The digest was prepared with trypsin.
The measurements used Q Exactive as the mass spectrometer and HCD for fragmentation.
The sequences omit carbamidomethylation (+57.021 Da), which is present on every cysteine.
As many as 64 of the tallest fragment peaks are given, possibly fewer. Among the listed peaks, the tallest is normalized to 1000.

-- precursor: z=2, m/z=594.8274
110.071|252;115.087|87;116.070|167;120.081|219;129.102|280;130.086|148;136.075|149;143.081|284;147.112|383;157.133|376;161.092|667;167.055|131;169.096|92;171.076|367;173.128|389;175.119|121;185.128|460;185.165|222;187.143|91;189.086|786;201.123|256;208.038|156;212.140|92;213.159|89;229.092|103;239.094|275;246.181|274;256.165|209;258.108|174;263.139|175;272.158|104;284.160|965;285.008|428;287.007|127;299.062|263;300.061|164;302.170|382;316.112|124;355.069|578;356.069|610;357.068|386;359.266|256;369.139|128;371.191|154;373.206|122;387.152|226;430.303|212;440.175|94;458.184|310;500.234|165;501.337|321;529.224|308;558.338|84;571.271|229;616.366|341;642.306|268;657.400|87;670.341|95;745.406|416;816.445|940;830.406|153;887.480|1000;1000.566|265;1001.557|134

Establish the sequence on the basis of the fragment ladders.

The precursor appears at m/z 594.8274 with charge 2+; its neutral mass is 1187.640 Da.

y ladder, starting at 19.018 for water plus a proton, read from the C-terminus:
y1 147.112: +128.094 = K
y2 246.181: +99.069 = V
y3 359.266: +113.085 = L/I
y4 430.303: +71.037 = A
y5 501.337: +71.034 = A
y6 616.366: +115.029 = D
y7 745.406: +129.040 = E
y8 816.445: +71.039 = A
y9 887.480: +71.035 = A
y10 1000.566: +113.086 = L/I
Gap between the last y ion and the whole peptide (MH+): 188.08 = a gap consistent with G + M, or S + T

Here is the b series, read from the N-terminus and starting from a proton (1.007):
b2 189.086: +188.079 = a gap consistent with G + M, or S + T
b3 302.170: +113.084 = L/I
b4 373.206: +71.036 = A

These steps get as far as <188.079>LAAEDAALVK, leaving the gaps open. I and L are not distinguished.

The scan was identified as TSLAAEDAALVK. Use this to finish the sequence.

188.079 = TS (calculated 188.080)
Whole peptide: calculated 1187.640 Da, measured 1187.640.

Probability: 99%
Fragment ions: AA-CO internal at 115.087, y1-H2O at 129.102, y1-NH3 at 130.086, AA internal at 143.081, y1 at 147.112, LA-CO internal at 157.133, a2 at 161.092, b2-H2O at 171.076, SL-CO internal at 173.128, LA internal at 185.128, LV-CO internal at 185.165, b2 at 189.086, SL internal at 201.123, LV internal at 213.159, y2 at 246.181, LAA internal at 256.165, DAA internal at 258.108, SLA internal at 272.158, b3-H2O at 284.160, b3 at 302.170, AED internal at 316.112, y3 at 359.266, DAAL internal at 371.191, b4 at 373.206, AAED internal at 387.152, y4 at 430.303, y5 at 501.337, y6 at 616.366, y7 at 745.406, y8 at 816.445, y9 at 887.480, y10 at 1000.566